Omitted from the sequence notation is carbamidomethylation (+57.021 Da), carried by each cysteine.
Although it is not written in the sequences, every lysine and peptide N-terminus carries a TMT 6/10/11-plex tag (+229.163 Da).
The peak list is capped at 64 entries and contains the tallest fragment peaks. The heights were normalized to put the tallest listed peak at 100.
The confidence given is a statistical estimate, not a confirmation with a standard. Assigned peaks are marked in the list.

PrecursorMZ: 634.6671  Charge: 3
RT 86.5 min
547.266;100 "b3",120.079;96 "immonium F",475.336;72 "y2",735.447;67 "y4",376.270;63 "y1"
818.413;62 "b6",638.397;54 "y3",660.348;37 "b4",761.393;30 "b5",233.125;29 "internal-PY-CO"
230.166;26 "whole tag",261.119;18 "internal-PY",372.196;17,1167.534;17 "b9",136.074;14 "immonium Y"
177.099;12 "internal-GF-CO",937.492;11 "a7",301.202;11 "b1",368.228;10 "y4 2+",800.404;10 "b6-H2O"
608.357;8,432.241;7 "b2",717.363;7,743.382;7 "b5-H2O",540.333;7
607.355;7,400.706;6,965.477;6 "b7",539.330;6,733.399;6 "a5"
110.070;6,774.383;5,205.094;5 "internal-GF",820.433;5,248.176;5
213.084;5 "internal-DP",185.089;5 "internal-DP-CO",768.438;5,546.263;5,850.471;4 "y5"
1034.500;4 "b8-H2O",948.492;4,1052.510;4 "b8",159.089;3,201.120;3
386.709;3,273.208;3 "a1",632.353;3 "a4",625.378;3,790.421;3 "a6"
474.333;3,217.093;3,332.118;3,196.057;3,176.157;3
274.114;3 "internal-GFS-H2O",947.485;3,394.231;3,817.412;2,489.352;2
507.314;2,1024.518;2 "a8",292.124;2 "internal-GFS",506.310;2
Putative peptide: AMDLTGFSDPYVK (prob. 99%)
Mods: only the fixed ones
Elemental formula: C81[13C]8H138N16[15N]2O25S
Mass error: -11.3 ppm
Share of listed intensity explained: 86%
Backbone bonds with an ion: 12 of 12
Observed mass: 1900.979 Da

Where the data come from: The sample was obtained from Mus musculus. Sample details: run type: fraction series; material: striatum; mixed conditions: vehicle + L-dopa and sitagliptin + L-dopa; fraction: fraction 05. Proteins were proteolysed with trypsin. Fragment spectra were generated by HCD and measured on Orbitrap Exploris 240.